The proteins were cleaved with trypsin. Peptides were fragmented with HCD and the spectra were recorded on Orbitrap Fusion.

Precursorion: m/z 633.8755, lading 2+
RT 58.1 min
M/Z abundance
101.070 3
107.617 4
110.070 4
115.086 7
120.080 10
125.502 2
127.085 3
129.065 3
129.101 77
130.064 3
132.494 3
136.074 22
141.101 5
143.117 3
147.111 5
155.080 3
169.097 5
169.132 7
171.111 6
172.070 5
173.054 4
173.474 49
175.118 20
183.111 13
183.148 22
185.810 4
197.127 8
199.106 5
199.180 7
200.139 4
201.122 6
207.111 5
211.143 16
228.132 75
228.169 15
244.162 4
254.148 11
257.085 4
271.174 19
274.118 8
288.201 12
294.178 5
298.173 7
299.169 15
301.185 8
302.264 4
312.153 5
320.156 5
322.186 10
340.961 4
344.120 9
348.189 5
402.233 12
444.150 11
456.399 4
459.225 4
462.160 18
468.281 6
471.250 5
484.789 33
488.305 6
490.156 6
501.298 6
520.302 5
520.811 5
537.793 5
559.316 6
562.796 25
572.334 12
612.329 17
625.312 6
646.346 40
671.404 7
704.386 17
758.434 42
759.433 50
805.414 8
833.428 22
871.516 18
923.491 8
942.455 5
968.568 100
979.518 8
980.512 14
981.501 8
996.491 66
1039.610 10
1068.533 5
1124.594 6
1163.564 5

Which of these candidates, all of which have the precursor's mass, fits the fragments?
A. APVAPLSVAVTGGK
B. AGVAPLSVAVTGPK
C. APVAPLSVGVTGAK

It is B, AGVAPLSVAVTGPK.

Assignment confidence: 0.99
Explained peaks:
147.111 → y1
244.162 → y2
301.185 → y3
402.233 → y4
501.298 → y5
572.334 → y6
671.404 → y7
758.434 → y8
871.516 → y9
968.568 → y10
484.789 → y10(2+)
1039.610 → y11
520.302 → y11(2+)
129.065 → b2
228.132 → b3
299.169 → b4
129.101 → y1-H2O
101.070 → a2
200.139 → a3
271.174 → a4
298.173 → internal PLS
468.281 → internal PLSVA
Likely interfering peptide: DGNGYISAAELR [z=2] - b2 173.054, y1 175.118, y2 288.201, b4 344.120, y5 559.316, y6 646.346, y7 759.433, y9 979.518